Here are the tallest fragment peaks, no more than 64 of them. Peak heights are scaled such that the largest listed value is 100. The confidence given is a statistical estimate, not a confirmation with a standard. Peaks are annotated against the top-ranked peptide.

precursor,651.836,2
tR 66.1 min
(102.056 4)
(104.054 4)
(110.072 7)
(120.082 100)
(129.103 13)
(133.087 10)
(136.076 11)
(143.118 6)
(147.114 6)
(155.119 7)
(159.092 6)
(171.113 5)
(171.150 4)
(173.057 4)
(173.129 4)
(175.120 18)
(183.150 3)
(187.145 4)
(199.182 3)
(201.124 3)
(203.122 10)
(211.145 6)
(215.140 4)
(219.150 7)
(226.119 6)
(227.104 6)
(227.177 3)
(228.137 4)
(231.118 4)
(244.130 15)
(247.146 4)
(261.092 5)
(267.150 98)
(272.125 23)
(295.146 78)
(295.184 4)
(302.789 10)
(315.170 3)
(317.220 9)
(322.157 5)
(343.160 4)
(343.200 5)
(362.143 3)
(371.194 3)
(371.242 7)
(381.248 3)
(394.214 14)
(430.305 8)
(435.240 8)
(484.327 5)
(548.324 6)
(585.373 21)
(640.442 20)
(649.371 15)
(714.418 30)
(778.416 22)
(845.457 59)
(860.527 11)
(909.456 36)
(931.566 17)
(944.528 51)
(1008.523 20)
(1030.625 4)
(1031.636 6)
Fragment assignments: y1+ +R (175.120) | y2+ +M[Oxidation] (322.157) | y3+ +I (435.240) | y4+ +I (548.324) | y5+ +T (649.371) | y6+ +E (778.416) | y7+ +M (909.456) | y8+ +V (1008.523) | b2+ +FF (295.146) | b3+ +V (394.214) | y3-CH4SO+ (371.242) | y4-CH4SO+ (484.327) | y5-CH4SO+ (585.373) | y6-CH4SO+ (714.418) | y7-CH4SO+ (845.457) | y8-CH4SO+ (944.528) | a2+ (267.150) | internal TI-CO (187.145) | internal II-CO (199.182) | internal VM-CO (203.122) | internal TI (215.140) | internal FV-CO (219.150) | internal II (227.177) | internal VM (231.118) | internal FV (247.146) | internal ME (261.092) | immonium E (102.056) | immonium M (104.054) | immonium F (120.082)
Best hit: FFVMETIIM[Oxidation]R
Probability: 0.99
Mods: oxidation on M9 | Molecular formula: C60H95N13O15S2 | Calculated monoisotopic mass: 1301.6512 Da | Intensity explained: 72% | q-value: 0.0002

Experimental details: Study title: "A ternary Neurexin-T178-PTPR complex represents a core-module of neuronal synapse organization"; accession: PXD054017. Species in the dataset: Mus musculus and Rattus norvegicus. For digestion, trypsin was used. MS/MS fragmentation: HCD.